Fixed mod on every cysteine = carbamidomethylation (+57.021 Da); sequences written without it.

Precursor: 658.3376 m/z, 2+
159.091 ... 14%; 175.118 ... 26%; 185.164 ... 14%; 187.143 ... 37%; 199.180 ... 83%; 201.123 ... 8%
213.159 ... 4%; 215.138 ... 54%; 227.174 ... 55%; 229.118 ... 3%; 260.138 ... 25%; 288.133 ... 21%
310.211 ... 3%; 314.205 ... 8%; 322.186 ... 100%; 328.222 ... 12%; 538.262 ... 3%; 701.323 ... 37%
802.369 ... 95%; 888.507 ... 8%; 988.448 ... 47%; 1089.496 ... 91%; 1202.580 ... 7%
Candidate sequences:
#1 ILTWTYTDFR | 0.99
PTMs: none | Molecular formula: C63H90N14O17 | Theoretical neutral mass: 1314.6608 Da | Share of listed intensity explained: 94% | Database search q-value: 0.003 | Measured neutral mass: 1314.661 Da | Order not fixed by the main ion series: T7-D8
Marked peaks:
159.091 ... 14% = immonium W; 175.118 ... 26% = y1+; 185.164 ... 14% = unassigned; 187.143 ... 37% = internal-LT-CO; 199.180 ... 83% = a2+; 201.123 ... 8% = unassigned
213.159 ... 4% = unassigned; 215.138 ... 54% = internal-LT; 227.174 ... 55% = b2+; 229.118 ... 3% = unassigned; 260.138 ... 25% = internal-TW-CO; 288.133 ... 21% = internal-TW
310.211 ... 3% = b3-H2O+; 314.205 ... 8% = unassigned; 322.186 ... 100% = y2+; 328.222 ... 12% = b3+; 538.262 ... 3% = y4+; 701.323 ... 37% = y5+
802.369 ... 95% = y6+; 888.507 ... 8% = unassigned; 988.448 ... 47% = y7+; 1089.496 ... 91% = y8+; 1202.580 ... 7% = y9+

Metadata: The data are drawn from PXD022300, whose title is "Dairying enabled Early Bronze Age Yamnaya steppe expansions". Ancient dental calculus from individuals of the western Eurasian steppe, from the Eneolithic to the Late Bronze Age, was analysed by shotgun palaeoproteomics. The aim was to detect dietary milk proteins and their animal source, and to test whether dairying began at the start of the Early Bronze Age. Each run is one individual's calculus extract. Conditions of this sample: organism: Homo sapiens; material: dental calculus (ancient). Digestion was done with trypsin. The instrument used was Q Exactive HF.